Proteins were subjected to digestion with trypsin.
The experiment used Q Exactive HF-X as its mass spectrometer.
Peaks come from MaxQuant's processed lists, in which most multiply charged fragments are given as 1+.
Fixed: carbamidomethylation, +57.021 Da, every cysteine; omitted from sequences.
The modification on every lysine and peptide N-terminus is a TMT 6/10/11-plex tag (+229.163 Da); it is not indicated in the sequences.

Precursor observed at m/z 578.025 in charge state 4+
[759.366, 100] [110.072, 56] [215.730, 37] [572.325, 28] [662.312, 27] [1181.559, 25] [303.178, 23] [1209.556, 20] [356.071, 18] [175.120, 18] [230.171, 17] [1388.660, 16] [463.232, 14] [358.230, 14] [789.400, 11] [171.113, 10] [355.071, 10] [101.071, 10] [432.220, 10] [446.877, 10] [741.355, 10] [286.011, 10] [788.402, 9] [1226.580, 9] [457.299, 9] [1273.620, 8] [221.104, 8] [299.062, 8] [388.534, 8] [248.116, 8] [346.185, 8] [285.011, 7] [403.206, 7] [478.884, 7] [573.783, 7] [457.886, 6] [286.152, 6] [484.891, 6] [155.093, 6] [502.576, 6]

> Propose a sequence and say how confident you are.
QVDSEHM[+15.9949]HQNVPTEEQR
Estimated confidence: 0.99

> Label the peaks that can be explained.
  101.071 immonium Q
  110.072 immonium H
  175.120 y(1)
  230.171 cleaved tag
  286.152 y(2)-NH3
  303.178 y(2)
  358.230 b(1)
  432.220 y(3)
  457.299 b(2)
  463.232 b(6) 2+
  572.325 b(3)
  662.312 y(5)
  741.355 y(6)-H2O
  759.366 y(6)
  788.402 b(5)
  1181.559 a(8)
  1209.556 b(8)
  1273.620 b(9)-CH4SO

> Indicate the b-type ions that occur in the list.
b1, b2, b3, b5, b6 and b8.